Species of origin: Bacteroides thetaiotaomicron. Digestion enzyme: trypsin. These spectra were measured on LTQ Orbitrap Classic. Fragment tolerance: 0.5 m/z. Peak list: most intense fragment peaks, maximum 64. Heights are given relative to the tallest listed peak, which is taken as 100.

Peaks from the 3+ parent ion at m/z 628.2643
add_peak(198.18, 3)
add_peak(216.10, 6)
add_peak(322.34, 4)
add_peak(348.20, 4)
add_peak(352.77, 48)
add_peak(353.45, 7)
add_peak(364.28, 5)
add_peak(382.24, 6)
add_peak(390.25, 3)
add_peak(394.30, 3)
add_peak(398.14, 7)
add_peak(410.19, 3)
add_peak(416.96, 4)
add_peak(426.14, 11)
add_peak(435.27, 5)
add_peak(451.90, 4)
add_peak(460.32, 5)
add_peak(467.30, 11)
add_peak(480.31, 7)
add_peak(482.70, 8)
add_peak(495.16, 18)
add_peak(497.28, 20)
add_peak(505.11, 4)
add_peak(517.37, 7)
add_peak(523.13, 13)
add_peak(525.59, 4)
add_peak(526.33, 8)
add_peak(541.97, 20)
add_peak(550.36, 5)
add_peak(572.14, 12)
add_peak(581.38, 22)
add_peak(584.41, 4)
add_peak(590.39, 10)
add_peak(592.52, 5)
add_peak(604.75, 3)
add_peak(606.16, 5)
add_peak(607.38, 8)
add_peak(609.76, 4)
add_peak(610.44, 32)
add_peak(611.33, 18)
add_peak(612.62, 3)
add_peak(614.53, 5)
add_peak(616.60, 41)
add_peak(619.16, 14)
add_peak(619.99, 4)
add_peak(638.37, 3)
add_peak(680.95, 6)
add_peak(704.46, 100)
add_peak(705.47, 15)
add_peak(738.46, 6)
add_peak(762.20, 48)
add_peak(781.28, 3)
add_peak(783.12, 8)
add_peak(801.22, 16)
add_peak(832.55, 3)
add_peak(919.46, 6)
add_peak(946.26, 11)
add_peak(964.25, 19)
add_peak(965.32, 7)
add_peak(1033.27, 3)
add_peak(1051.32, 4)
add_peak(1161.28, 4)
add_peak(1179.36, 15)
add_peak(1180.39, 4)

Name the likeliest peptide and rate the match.
EYDDDYYSQPGDLFR
Certainty: 99%
Lower-ranked matches: n/a

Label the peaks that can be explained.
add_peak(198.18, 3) ?
add_peak(216.10, 6) ?
add_peak(322.34, 4) ?
add_peak(348.20, 4) ?
add_peak(352.77, 48) y6++
add_peak(353.45, 7) ?
add_peak(364.28, 5) ?
add_peak(382.24, 6) ?
add_peak(390.25, 3) ?
add_peak(394.30, 3) ?
add_peak(398.14, 7) ?
add_peak(410.19, 3) ?
add_peak(416.96, 4) ?
add_peak(426.14, 11) ?
add_peak(435.27, 5) y3
add_peak(451.90, 4) ?
add_peak(460.32, 5) y8++
add_peak(467.30, 11) ?
add_peak(480.31, 7) ?
add_peak(482.70, 8) b7++
add_peak(495.16, 18) a4
add_peak(497.28, 20) ?
add_peak(505.11, 4) b4-H2O
add_peak(517.37, 7) ?
add_peak(523.13, 13) b4
add_peak(525.59, 4) ?
add_peak(526.33, 8) b8++
add_peak(541.97, 20) y9++
add_peak(550.36, 5) y4
add_peak(572.14, 12) ?
add_peak(581.38, 22) b9-H2O++
add_peak(584.41, 4) ?
add_peak(590.39, 10) b9++
add_peak(592.52, 5) ?
add_peak(604.75, 3) ?
add_peak(606.16, 5) ?
add_peak(607.38, 8) y5
add_peak(609.76, 4) ?
add_peak(610.44, 32) ?
add_peak(611.33, 18) ?
add_peak(612.62, 3) ?
add_peak(614.53, 5) ?
add_peak(616.60, 41) ?
add_peak(619.16, 14) ?
add_peak(619.99, 4) ?
add_peak(638.37, 3) ?
add_peak(680.95, 6) y11++
add_peak(704.46, 100) y6
add_peak(705.47, 15) y6 isotope
add_peak(738.46, 6) y12++
add_peak(762.20, 48) ?
add_peak(781.28, 3) b13++
add_peak(783.12, 8) b6-H2O
add_peak(801.22, 16) b6
add_peak(832.55, 3) ?
add_peak(919.46, 6) y8
add_peak(946.26, 11) b7-H2O
add_peak(964.25, 19) b7
add_peak(965.32, 7) b7 isotope
add_peak(1033.27, 3) b8-H2O
add_peak(1051.32, 4) b8
add_peak(1161.28, 4) ?
add_peak(1179.36, 15) b9
add_peak(1180.39, 4) b9 isotope